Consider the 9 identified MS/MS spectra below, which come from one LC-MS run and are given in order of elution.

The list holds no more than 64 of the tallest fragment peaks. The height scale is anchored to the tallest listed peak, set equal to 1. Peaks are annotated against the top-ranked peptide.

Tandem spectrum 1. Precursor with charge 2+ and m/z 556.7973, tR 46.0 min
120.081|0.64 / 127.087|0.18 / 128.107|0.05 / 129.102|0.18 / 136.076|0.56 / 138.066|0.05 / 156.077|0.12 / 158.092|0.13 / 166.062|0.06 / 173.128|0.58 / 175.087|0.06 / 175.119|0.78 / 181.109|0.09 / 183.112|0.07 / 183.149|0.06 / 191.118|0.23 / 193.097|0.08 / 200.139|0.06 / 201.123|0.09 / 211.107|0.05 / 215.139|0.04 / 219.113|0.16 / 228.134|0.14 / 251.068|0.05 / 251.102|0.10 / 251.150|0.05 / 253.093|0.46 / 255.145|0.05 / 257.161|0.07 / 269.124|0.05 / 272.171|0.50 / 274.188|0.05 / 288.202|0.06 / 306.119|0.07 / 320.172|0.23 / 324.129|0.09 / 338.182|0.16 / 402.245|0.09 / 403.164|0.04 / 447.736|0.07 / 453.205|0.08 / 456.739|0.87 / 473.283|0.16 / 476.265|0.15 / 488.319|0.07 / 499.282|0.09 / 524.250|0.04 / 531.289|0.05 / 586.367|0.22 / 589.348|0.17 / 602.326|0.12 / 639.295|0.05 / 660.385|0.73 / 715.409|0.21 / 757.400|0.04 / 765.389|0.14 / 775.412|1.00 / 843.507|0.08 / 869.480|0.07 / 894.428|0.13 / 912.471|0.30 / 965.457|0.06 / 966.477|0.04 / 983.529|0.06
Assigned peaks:
175.119: y1+
274.188: y2+
476.265: y4+
589.348: y5+
660.385: y6+
775.412: y7+
912.471: y8+
456.739: y8++
201.123: b2+
338.182: b3+
453.205: b4+
524.250: b5+
158.092: y1-NH3+
257.161: y2-NH3+
757.400: y7-H2O+
447.736: y8-H2O++
183.112: b2-H2O+
320.172: b3-H2O+
173.128: a2+
251.150: int LH
253.093: int HD
324.129: int HDA
403.164: int DAIC
Leading candidate: SLHDAICVVR
Probability correct: 90%
Taxon: Salpingoeca rosetta
Probably co-isolated: FAEYAENLR, charge 2, m/z 556.77; its peaks: b2+ 219.113, y2+ 288.202, y3+ 402.245, y4+ 531.289, y5+ 602.326, y6+ 765.389, y7+ 894.428

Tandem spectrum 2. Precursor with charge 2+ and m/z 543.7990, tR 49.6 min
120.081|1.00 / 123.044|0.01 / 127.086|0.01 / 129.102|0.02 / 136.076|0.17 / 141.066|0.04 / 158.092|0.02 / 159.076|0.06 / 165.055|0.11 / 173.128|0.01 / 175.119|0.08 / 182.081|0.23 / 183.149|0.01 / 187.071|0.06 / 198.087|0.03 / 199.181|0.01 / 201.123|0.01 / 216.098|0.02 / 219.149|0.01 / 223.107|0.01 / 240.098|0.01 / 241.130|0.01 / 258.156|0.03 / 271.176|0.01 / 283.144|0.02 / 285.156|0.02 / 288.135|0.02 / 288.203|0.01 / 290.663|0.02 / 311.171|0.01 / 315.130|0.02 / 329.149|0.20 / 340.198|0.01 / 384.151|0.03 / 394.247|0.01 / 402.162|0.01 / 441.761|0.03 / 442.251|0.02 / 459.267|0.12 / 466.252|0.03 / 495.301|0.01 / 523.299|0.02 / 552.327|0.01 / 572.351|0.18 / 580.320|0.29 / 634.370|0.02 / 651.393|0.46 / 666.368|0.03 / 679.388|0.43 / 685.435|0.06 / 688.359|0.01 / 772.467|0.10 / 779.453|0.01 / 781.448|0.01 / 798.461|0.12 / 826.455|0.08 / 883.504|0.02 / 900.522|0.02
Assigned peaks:
175.119: y1+
288.203: y2+
459.267: y4+
572.351: y5+
685.435: y6+
772.467: y7+
900.522: y8+
187.071: b2+
315.130: b3+
402.162: b4+
158.092: y1-NH3+
271.176: y2-NH3+
883.504: y8-NH3+
441.761: y8-H2O++
442.251: y8-NH3++
384.151: b4-H2O+
159.076: a2+
Leading candidate: GEQSIIGNLR
Probability correct: 99%
Elemental formula: C45H79N15O16 | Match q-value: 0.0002

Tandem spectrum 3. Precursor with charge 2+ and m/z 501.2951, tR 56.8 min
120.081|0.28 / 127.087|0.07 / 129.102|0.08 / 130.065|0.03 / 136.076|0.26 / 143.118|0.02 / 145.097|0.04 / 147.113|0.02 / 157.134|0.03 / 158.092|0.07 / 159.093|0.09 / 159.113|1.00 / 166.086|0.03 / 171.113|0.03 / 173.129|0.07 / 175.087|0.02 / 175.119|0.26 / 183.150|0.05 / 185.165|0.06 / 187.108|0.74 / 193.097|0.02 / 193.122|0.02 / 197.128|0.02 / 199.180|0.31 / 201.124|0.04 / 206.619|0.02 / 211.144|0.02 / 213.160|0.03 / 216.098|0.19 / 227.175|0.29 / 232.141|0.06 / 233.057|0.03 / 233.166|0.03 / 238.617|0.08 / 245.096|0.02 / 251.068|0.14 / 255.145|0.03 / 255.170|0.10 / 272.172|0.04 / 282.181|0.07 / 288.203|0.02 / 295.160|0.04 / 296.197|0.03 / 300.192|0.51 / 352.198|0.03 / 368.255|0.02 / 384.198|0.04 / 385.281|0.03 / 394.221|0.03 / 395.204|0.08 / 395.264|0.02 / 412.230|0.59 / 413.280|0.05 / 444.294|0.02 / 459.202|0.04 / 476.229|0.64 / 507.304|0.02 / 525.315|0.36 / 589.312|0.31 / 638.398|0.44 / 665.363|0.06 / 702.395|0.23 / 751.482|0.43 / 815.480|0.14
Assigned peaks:
175.119: y1+
232.141: y2+
476.229: y4+
238.617: y4++
589.312: y5+
295.160: y5++
702.395: y6+
815.480: y7+
187.108: b2+
300.192: b3+
413.280: b4+
158.092: y1-NH3+
412.230: y4-CH4SO+
459.202: y4-NH3+
206.619: y4-CH4SO++
525.315: y5-CH4SO+
638.398: y6-CH4SO+
751.482: y7-CH4SO+
282.181: b3-H2O+
395.264: b4-H2O+
159.113: a2+
385.281: a4+
183.150: int LP-CO
185.165: int VL-CO
199.180: int LL-CO
211.144: int LP
213.160: int VL
227.175: int LL
245.096: int PM(+15.99)
Leading candidate: SVLLLPM(+15.99)GR
Probability correct: 99%
Elemental formula: C44H80N12O12S | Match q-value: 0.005 | Taxon: Salpingoeca rosetta

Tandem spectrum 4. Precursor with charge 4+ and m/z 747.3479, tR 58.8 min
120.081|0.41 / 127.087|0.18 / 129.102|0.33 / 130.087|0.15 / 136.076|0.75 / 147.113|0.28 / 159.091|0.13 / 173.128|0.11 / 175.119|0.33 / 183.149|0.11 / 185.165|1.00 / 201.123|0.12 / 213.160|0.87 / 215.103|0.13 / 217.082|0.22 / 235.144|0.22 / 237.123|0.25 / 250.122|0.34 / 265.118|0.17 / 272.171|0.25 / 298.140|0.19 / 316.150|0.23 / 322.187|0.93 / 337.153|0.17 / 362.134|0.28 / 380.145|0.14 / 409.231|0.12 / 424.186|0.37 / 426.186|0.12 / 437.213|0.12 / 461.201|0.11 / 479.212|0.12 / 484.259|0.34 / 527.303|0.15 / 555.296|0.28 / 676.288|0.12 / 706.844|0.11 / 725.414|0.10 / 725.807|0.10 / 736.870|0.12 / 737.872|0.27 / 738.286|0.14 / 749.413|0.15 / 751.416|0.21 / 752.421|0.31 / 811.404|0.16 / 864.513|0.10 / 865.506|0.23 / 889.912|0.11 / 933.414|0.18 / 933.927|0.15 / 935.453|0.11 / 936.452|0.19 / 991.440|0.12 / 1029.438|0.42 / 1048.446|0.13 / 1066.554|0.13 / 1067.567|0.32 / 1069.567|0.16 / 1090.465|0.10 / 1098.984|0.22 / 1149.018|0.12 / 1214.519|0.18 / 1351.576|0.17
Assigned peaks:
175.119: y1+
322.187: y2+
437.213: y3+
1029.438: y9+
1214.519: y11+
1351.576: y12+
676.288: y12++
889.912: y17++
1048.446: y20++
1098.984: y21++
213.160: b2+
1090.465: y21-NH3++
935.453: b18-NH3++
185.165: a2+
173.128: int VT-CO
201.123: int VT
215.103: int VD
217.082: int DT
237.123: int TY-CO
265.118: int TY
298.140: int VDT-H2O
316.150: int VDT
362.134: int DTY-H2O
380.145: int DTY
479.212: int VDTY
120.081: immonium F
136.076: immonium Y
Leading candidate: VLVDTYVTDDSGTGIVHNAPGHGEDDFR
Probability correct: 90%
Elemental formula: C128H192N36O47 | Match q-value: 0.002 | Taxon: Salpingoeca rosetta

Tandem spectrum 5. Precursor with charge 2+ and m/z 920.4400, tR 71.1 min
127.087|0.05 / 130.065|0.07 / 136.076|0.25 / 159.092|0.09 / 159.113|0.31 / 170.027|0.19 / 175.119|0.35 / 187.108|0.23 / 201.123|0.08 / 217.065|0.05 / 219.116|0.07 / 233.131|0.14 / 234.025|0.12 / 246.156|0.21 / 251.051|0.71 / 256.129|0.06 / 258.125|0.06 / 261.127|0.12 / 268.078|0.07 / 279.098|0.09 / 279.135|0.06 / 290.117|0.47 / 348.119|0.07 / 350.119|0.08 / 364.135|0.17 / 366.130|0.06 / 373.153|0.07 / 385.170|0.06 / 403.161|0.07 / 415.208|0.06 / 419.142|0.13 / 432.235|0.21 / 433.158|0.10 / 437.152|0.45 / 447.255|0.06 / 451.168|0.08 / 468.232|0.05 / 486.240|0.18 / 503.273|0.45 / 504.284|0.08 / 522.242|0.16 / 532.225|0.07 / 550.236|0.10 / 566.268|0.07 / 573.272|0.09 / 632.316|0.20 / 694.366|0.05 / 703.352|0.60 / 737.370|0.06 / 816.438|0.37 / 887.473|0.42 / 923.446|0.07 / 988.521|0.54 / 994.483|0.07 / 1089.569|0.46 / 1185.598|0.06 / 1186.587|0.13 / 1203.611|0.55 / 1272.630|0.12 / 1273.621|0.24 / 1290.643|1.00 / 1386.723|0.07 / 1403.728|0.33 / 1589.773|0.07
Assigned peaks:
175.119: y1+
246.156: y2+
432.235: y3+
503.273: y4+
632.316: y5+
703.352: y6+
816.438: y7+
887.473: y8+
988.521: y9+
1089.569: y10+
1203.611: y11+
1290.643: y12+
1403.728: y13+
187.108: b2+
290.117: b3+
437.152: b4+
550.236: b5+
415.208: y3-NH3+
1185.598: y11-H2O+
1186.587: y11-NH3+
1272.630: y12-H2O+
1273.621: y12-NH3+
1589.773: y15-CH4SO+
373.153: b4-CH4SO+
419.142: b4-H2O+
486.240: b5-CH4SO+
532.225: b5-H2O+
573.272: b6-CH4SO+
159.113: a2+
522.242: a5+
201.123: int LS
233.131: int M[+15.9949]L-CO
251.051: int CM[+15.9949]
258.125: int AW
261.127: int M[+15.9949]L
350.119: int VCM[+15.9949]
364.135: int CM[+15.9949]L
451.168: int CM[+15.9949]LS
159.092: immonium W
Leading candidate: SVCM[+15.9949]LSNTTAIAEAWAR
Probability correct: 90%

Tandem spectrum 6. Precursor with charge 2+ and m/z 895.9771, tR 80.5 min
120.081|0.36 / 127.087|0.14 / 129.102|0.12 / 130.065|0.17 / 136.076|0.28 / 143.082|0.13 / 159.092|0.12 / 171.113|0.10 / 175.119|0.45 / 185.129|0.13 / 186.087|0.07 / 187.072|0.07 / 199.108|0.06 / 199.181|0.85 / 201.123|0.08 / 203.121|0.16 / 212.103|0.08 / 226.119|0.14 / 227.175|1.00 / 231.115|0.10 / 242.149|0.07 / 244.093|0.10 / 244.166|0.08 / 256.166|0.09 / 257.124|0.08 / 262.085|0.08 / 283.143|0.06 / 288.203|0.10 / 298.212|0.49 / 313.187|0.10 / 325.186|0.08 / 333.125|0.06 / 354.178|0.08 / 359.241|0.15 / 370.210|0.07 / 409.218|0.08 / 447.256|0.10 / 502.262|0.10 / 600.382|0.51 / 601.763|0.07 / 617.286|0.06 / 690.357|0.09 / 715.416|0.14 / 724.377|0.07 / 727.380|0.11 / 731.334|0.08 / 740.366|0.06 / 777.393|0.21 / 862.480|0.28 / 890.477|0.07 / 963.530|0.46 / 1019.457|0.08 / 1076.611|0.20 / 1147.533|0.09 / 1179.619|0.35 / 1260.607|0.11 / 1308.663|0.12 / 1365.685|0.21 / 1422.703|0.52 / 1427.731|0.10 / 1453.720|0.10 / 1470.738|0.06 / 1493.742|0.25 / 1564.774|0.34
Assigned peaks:
175.119: y1+
288.203: y2+
359.241: y3+
600.382: y5+
715.416: y6+
862.480: y7+
963.530: y8+
1076.611: y9+
1179.619: y10+
1308.663: y11+
1365.685: y12+
1422.703: y13+
1493.742: y14+
1564.774: y15+
227.175: b2+
298.212: b3+
199.181: a2+
143.082: int AA
185.129: int LA
186.087: int AGG
187.072: int GE
242.149: int QL
244.093: int DQ
256.166: int LAA
257.124: int AAGG
313.187: int QLA
120.081: immonium F
Leading candidate: ILAAGGECLTFDQLALR
Probability correct: 90%
Taxon: Salpingoeca rosetta

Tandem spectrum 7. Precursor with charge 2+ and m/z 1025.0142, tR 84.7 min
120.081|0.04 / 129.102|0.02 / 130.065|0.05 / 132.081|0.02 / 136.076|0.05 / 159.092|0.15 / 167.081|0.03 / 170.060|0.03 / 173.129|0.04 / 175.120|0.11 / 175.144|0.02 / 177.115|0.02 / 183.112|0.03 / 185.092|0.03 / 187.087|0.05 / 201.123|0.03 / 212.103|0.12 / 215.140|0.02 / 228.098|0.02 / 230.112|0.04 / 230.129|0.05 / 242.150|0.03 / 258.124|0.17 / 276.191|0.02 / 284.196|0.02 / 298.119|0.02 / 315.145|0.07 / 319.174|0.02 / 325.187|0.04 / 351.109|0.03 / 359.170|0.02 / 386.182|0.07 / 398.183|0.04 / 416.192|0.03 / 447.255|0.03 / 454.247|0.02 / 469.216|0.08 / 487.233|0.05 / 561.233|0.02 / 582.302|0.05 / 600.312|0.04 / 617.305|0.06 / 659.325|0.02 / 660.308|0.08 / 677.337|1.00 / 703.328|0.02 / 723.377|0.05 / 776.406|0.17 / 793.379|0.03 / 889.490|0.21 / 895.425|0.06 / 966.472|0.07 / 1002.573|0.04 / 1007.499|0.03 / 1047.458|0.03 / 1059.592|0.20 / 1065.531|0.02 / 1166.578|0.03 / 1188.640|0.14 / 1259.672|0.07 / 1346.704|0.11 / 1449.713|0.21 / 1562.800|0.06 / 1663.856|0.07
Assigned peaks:
175.120: y1+
319.174: y3+
677.337: y7+
776.406: y8+
889.490: y9+
1002.573: y10+
1059.592: y11+
1188.640: y12+
1259.672: y13+
1346.704: y14+
1449.713: y15+
1562.800: y16+
1663.856: y17+
258.124: b2+
386.182: b3+
487.233: b4+
600.312: b5+
703.328: b6+
1047.458: b10+
659.325: y7-H2O+
660.308: y7-NH3+
469.216: b4-H2O+
582.302: b5-H2O+
230.129: a2+
212.103: int PGG
215.140: int TL
230.112: int QT
284.196: int GIL
315.145: int WQ
359.170: int PGGF
398.183: int WQT-H2O
416.192: int WQT
120.081: immonium F
159.092: immonium W
Leading candidate: AWQTLCSAEGILVPGGFGSR
Probability correct: 90%
Taxon: Salpingoeca rosetta

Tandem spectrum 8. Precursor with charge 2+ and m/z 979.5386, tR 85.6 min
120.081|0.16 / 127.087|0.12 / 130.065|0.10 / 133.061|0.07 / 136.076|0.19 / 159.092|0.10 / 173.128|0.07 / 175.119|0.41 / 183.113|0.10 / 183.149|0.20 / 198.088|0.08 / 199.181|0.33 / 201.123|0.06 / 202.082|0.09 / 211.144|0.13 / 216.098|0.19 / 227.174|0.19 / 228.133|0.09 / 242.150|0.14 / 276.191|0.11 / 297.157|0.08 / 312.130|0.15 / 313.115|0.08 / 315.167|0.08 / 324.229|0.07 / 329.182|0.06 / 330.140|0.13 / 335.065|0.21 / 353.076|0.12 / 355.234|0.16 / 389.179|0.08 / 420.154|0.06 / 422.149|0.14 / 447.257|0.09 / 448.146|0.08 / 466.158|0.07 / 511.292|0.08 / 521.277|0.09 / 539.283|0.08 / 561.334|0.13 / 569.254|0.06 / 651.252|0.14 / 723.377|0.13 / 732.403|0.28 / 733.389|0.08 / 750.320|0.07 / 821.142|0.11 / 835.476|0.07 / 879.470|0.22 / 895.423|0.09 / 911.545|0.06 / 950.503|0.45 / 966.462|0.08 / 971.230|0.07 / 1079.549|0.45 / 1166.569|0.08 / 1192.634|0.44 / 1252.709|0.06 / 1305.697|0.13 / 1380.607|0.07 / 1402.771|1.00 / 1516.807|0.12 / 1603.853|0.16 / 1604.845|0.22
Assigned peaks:
175.119: y1+
561.334: y5+
732.403: y7+
879.470: y8+
950.503: y9+
1079.549: y10+
1192.634: y11+
1402.771: y13+
1516.807: y14+
1603.853: y15+
227.174: b2+
355.234: b3+
539.283: b5-NH3+
199.181: a2+
183.149: int PI-CO
198.088: int QS-H2O
202.082: int SN
211.144: int PI
216.098: int QS
242.150: int LQ
312.130: int QSN-H2O
324.229: int PIL
329.182: int LQS
330.140: int QSN
120.081: immonium F
1604.845: y15+ 13C
Leading candidate: LLQSNPILEAFGNATTIR
Probability correct: 99%
Elemental formula: C87H144N24O27 | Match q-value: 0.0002 | Taxon: Salpingoeca rosetta

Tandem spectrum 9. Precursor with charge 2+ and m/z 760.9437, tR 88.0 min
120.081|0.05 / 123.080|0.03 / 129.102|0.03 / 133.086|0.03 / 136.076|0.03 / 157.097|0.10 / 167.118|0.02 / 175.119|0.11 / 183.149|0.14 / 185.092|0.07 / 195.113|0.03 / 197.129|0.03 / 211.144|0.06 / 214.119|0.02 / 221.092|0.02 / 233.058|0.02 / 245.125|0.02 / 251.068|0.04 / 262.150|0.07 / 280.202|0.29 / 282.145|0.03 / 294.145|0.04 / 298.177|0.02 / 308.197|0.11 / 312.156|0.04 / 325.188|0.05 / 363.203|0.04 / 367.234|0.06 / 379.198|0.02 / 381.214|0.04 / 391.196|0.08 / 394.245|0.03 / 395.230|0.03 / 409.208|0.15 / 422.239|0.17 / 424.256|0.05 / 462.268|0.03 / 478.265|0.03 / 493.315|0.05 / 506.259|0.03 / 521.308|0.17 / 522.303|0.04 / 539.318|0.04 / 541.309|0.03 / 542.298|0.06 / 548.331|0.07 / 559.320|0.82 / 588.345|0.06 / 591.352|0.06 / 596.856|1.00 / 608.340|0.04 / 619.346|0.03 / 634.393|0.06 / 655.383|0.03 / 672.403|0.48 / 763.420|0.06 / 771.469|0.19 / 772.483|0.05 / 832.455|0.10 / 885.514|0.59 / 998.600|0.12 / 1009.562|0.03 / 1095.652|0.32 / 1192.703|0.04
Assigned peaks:
175.119: y1+
262.150: y2+
462.268: y4+
559.320: y5+
672.403: y6+
771.469: y7+
885.514: y8+
998.600: y9+
1095.652: y10+
548.331: y10++
1192.703: y11+
596.856: y11++
245.125: y2-NH3+
541.309: y5-H2O+
542.298: y5-NH3+
655.383: y6-NH3+
588.345: y11-NH3++
312.156: b3-NH3+
409.208: b4-NH3+
506.259: b5-NH3+
619.346: b6-NH3+
832.455: b8-NH3+
157.097: int SP-CO
167.118: int PP-CO
183.149: int PI-CO
185.092: int SP
195.113: int PP
211.144: int PI
214.119: int NV
282.145: int SPP
298.177: int ISP
308.197: int PPI
325.188: int PIN
395.230: int ISPP
422.239: int PPIN
424.256: int PINV
521.308: int PPINV
634.393: int PPINVL
Leading candidate: QISPPINVLPSLSR
Probability correct: 99%
Elemental formula: C68H117N19O20 | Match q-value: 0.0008 | Taxon: Salpingoeca rosetta

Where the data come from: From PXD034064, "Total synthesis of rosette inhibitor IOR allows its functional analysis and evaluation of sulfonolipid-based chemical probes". enzyme=trypsin.